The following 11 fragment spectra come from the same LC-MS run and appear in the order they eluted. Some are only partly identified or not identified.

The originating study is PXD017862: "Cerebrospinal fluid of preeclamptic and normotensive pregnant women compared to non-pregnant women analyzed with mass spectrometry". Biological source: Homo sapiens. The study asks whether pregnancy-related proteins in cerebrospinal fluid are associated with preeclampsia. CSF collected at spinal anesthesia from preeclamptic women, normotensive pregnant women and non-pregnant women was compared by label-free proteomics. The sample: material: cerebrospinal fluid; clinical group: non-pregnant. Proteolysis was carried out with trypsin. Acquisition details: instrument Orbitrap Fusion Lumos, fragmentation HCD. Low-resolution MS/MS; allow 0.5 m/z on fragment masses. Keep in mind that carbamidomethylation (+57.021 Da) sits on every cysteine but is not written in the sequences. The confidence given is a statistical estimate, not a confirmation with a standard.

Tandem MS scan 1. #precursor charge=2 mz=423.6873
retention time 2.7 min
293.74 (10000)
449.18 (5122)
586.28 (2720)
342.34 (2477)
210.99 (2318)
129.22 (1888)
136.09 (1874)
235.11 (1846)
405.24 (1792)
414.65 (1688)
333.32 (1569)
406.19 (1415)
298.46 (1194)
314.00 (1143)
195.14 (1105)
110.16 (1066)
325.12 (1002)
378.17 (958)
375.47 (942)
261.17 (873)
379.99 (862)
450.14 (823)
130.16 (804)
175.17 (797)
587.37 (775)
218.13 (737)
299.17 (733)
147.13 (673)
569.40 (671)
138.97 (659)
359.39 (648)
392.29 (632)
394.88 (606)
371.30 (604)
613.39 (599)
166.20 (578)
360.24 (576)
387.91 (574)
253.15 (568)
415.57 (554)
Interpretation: YPHGGCR
Estimated confidence: confident
Precursor error: -0.2 ppm
Measured neutral mass: 845.360 Da
Ion assignments:
  293.74 y5^2+
  449.18 y4
  586.28 y5
  342.34 y6^2+
  414.65 precursor-18^2+
  110.16 immonium H
  261.17 b2
  450.14 y4 13C
  175.17 y1
  587.37 y5 13C
  569.40 y5-17
  392.29 y3

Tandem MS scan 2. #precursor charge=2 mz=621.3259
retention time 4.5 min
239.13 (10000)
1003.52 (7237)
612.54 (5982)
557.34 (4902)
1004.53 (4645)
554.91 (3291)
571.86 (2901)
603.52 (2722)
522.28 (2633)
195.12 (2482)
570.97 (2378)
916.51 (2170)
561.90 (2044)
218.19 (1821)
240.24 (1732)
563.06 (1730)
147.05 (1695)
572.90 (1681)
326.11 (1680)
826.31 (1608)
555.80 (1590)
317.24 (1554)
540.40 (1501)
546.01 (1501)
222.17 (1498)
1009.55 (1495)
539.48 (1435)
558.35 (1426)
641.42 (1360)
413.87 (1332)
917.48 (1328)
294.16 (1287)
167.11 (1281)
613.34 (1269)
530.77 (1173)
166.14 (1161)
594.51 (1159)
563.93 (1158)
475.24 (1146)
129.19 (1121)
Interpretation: THSTSSPQVVAK
Estimated confidence: confident
Precursor error: -3.2 ppm
Measured neutral mass: 1240.637 Da
Ion assignments:
  239.13 b2
  1003.52 y10
  612.54 precursor-18^2+
  1004.53 y10 13C
  570.97 y11^2+
  916.51 y9
  561.90 y11-18^2+
  218.19 y2
  147.05 y1
  326.11 b3
  826.31 b8
  317.24 y3
  641.42 y6
  413.87 b8^2+
  917.48 y9 13C
  129.19 y1-18

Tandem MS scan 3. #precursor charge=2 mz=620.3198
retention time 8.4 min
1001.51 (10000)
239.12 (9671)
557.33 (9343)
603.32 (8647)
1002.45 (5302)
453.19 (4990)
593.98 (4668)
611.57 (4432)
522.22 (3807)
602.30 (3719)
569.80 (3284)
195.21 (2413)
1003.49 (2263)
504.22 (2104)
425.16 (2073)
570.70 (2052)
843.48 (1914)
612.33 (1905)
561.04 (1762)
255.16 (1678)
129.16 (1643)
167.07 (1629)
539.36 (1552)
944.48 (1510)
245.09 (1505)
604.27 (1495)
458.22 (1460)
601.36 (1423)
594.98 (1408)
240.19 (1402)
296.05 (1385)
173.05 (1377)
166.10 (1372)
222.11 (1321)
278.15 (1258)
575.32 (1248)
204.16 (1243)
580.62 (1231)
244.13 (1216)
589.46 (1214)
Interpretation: THGTLESVNGPK
Estimated confidence: confident
Precursor error: -0.4 ppm
Measured neutral mass: 1238.625 Da
Ion assignments:
  1001.51 y10
  239.12 b2
  1002.45 y10 13C
  611.57 precursor-18^2+
  569.80 y11^2+
  843.48 y8
  129.16 y1-18
  944.48 y9
  601.36 y6
  296.05 b3
  278.15 b3-18
  244.13 y2

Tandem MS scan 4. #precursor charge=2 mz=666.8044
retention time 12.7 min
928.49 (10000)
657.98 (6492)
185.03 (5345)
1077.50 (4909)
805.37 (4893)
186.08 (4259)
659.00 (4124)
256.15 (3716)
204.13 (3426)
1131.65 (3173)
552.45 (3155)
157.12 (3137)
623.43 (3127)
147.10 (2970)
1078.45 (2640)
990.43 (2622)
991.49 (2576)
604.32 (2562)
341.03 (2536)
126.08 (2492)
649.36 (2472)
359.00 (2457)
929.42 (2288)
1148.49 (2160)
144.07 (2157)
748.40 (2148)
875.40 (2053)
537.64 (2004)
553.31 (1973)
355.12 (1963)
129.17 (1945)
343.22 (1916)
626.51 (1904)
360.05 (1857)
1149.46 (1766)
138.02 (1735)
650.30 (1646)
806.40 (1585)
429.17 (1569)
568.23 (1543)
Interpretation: SPASGQGPMCNVK
Estimated confidence: confident
Precursor error: -1.5 ppm
Measured neutral mass: 1331.594 Da
Ion assignments:
  657.98 precursor-18^2+
  185.03 b2
  1077.50 y10
  805.37 y7
  256.15 b3
  157.12 a2
  623.43 y12^2+
  147.10 y1
  1078.45 y10 13C
  990.43 y9
  1148.49 y11
  748.40 y6
  129.17 y1-18
  343.22 b4 or y3-17
  1149.46 y11 13C
  806.40 y7 13C
  568.23 b7-17

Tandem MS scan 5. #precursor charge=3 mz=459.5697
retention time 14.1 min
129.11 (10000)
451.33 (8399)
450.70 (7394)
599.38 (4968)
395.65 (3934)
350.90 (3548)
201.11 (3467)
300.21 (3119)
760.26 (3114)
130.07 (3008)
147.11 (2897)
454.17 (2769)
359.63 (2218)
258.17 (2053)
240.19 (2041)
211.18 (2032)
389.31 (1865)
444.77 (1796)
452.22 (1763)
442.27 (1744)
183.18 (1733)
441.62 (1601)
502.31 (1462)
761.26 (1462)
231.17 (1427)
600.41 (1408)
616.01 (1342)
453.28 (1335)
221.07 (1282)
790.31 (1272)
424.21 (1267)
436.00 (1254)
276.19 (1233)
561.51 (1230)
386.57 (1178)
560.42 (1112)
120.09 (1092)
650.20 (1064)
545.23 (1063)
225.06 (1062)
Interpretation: AGTSYLGKEHWK
Estimated confidence: likely
Measured neutral mass: 1375.687 Da
Ion assignments:
  129.11 b2
  599.38 y4
  300.21 y7^3+ or y4^2+
  147.11 y1
  600.41 y4 13C
  616.01 b11^2+ or y10-18^2+
  650.20 b7

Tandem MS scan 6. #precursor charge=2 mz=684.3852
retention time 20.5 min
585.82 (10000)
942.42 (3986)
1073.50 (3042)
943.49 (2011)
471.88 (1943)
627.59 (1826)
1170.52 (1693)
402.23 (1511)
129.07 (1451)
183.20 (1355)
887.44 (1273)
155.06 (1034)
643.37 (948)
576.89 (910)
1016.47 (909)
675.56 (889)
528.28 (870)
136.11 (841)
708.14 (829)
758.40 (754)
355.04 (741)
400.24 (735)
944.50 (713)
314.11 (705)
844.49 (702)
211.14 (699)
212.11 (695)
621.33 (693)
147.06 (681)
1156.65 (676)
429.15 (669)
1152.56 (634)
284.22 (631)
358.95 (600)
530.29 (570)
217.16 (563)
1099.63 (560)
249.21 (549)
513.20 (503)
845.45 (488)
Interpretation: NPGGVVNVGADIKK
Estimated confidence: probable
Precursor error: -0.7 ppm
Measured neutral mass: 1366.756 Da
Ion assignments:
  627.59 y13^2+
  129.07 y1-18
  675.56 precursor-18^2+
  844.49 y8
  621.33 b7-17
  147.06 y1
  1156.65 y12
  1099.63 y11
  845.45 y8 13C

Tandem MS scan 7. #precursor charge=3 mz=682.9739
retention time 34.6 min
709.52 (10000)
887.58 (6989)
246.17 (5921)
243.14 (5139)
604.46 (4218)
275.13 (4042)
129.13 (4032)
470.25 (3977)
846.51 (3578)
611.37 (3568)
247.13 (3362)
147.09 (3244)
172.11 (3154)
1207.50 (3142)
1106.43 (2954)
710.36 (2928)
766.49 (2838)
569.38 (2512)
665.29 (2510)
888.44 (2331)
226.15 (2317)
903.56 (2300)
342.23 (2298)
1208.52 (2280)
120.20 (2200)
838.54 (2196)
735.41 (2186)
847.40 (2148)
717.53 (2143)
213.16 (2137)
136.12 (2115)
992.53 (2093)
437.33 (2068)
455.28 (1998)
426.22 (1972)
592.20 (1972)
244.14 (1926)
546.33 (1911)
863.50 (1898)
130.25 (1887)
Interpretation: NGALCNPITGACHCAAGFR
Estimated confidence: probable
Precursor error: +0.8 ppm
Measured neutral mass: 2045.900 Da
Ion assignments:
  709.52 y13^2+
  243.14 b3
  604.46 y11^2+
  846.51 y15^2+
  172.11 b2
  1207.50 y11
  1106.43 y10
  766.49 y14^2+
  1208.52 y11 13C
  120.20 immonium F
  863.50 b17^2+

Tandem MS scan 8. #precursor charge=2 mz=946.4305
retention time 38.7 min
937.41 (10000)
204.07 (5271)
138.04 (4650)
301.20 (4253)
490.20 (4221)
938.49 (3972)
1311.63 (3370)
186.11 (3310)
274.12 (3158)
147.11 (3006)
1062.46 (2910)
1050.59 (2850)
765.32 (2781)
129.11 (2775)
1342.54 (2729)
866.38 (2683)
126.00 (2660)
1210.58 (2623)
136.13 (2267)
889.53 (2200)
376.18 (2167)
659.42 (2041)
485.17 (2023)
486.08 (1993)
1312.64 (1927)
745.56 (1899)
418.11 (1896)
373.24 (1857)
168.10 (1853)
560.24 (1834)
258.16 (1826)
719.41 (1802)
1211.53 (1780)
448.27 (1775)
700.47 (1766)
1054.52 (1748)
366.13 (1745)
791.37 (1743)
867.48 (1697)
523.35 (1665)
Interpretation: SDAGSYTCIATNQFGTAK
Estimated confidence: confident
Precursor error: +2.5 ppm
Measured neutral mass: 1890.846 Da
Ion assignments:
  301.20 y3-18
  1311.63 y12
  274.12 b3
  147.11 y1
  1050.59 y10
  765.32 y7
  129.11 y1-18
  866.38 y8
  1210.58 y11
  136.13 immonium Y
  376.18 y4
  1312.64 y12 13C
  418.11 b5
  1211.53 y11 13C
  867.48 y8 13C
  523.35 y5

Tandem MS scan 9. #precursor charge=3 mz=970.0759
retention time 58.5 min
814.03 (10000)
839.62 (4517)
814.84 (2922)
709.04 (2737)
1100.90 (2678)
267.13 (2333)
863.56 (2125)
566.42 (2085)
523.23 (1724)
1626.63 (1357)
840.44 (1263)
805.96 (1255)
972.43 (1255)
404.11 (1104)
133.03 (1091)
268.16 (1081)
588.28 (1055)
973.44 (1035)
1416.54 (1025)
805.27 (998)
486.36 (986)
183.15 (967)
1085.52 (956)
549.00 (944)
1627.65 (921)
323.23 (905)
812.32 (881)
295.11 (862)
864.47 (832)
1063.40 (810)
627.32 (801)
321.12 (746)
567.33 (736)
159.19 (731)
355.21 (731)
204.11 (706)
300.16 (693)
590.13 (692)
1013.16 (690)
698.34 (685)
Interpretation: MYCGADGEWLVPIGNCLCNAGHEER
Estimated confidence: probable
Precursor error: -4.7 ppm
Measured neutral mass: 2907.206 Da
Ion assignments:
  814.03 y14^2+
  709.04 y12^2+
  267.13 a2
  863.56 y15^2+
  1626.63 y14
  972.43 y8
  1416.54 y12
  805.27 y14-18^2+ or y14-17^2+
  1085.52 y9
  1627.65 y14 13C
  812.32 y7
  295.11 b2
  627.32 y5
  159.19 immonium W
  1013.16 y17^2+

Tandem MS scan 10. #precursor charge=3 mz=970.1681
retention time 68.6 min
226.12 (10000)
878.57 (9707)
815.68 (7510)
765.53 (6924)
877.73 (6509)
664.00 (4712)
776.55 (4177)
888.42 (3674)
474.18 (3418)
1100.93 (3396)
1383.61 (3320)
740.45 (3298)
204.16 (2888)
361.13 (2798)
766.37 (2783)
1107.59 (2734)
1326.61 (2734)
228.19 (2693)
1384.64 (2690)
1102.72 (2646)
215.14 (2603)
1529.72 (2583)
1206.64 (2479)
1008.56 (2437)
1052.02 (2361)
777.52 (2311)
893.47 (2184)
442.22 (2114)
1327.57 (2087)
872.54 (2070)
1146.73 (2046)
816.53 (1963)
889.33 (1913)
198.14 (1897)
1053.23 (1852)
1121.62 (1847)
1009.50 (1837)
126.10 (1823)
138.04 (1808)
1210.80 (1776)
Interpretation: ESLCGASTSCLLPVQVVTEHPLELIR
Estimated confidence: probable
Precursor error: -0.3 ppm
Measured neutral mass: 2907.482 Da
Ion assignments:
  815.68 y14^2+
  877.73 y7
  740.45 y6
  1107.59 y9
  1102.72 y19^2+
  1206.64 y10
  1008.56 y17^2+
  1052.02 y18^2+
  893.47 b9

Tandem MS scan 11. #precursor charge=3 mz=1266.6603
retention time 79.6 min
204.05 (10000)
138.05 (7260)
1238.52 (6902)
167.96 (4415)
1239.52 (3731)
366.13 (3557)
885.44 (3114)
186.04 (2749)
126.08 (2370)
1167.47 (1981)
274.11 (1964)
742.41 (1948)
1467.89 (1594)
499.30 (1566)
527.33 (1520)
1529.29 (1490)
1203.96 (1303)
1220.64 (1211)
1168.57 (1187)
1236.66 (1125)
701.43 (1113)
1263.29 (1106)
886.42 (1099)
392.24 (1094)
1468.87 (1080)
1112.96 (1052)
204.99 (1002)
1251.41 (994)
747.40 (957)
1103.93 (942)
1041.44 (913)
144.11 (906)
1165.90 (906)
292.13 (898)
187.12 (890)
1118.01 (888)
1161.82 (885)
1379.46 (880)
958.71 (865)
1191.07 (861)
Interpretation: SPVGWSQPSDPLELVMTGAYSKPTLSALPSPLVTSGK
Estimated confidence: probable
Precursor error: -0.2 ppm
Measured neutral mass: 3796.959 Da
Ion assignments:
  204.05 y2
  885.44 y9
  274.11 y3-17
  742.41 b7
  1467.89 y15
  499.30 a5
  527.33 b5
  1529.29 y30^2+
  701.43 y7
  886.42 y9 13C
  392.24 y4
  1468.87 y15 13C
  747.40 b14^2+
  1103.93 y22^2+
  1041.44 b10
  1165.90 b22^2+
  1379.46 y27^2+